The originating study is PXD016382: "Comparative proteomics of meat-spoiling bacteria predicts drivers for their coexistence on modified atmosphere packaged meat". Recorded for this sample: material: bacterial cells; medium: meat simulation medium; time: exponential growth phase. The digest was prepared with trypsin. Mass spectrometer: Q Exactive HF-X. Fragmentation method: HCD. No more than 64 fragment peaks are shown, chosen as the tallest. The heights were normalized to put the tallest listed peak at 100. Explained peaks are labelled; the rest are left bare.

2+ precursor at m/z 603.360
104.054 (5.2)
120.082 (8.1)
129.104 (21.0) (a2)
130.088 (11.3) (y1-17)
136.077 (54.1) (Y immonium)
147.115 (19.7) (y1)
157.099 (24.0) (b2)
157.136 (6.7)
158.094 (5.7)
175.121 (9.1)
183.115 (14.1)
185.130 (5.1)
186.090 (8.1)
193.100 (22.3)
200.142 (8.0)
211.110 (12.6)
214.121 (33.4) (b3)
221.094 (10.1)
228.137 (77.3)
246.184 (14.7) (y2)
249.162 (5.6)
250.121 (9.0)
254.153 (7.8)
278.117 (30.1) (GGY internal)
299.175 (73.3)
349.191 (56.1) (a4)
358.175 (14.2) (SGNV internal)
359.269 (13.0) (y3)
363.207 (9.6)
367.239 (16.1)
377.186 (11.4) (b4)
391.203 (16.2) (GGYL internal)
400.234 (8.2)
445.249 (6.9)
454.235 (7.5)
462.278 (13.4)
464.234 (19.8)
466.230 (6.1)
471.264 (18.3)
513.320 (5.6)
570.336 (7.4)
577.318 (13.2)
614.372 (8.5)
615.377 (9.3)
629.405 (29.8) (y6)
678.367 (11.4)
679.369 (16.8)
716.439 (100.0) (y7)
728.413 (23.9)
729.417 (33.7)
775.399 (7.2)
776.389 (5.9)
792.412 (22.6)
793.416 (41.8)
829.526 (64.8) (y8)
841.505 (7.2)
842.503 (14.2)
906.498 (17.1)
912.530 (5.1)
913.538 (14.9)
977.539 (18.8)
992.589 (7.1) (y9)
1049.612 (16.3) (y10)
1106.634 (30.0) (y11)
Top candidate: VGGYLSGNVIVK
ID confidence: probable
Monoisotopic mass: 1204.6816 Da | Matched intensity: 46% | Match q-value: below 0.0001 | Measured neutral mass: 1204.705 Da | Residues the ladder does not order: G7-V9
Likely interfering peptide: LNALNTIAM(ox)AR, charge 2, m/z 602.34; its peaks: 175.121 is y1, 228.137 is b2, 299.175 is b3, 464.234 is y4, 577.318 is y5, 678.367 is y6, 792.412 is y7